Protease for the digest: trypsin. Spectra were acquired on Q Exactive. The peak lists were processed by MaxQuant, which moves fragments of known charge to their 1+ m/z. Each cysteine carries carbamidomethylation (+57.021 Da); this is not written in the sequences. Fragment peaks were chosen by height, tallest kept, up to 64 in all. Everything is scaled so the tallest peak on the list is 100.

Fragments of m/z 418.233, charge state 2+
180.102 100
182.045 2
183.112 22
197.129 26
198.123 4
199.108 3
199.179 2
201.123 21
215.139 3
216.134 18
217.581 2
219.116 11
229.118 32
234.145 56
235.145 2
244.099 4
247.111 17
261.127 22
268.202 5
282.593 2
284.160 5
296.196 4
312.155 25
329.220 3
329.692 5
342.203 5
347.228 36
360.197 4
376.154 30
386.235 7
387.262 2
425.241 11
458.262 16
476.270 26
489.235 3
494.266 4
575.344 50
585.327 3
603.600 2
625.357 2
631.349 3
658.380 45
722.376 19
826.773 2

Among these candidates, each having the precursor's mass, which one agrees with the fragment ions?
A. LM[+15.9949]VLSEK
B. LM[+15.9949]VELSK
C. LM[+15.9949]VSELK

LM[+15.9949]VELSK, listed as B.

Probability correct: 95%
Assigned peaks: y2 (234.145) | y3 (347.228) | y4 (476.270) | y5 (575.344) | y6 (722.376) | b2 (261.127) | b3 (360.197) | b4 (489.235) | y2-H2O (216.134) | y3-H2O (329.220) | y4-H2O (458.262) | y6-CH4SO (658.380) | b2-CH4SO (197.129) | b3-CH4SO (296.196) | b4-CH4SO (425.241) | b6-CH4SO (625.357) | p-CH4SO++ (386.235) | internal VEL (342.203) | internal M[+15.9949]VE (376.154)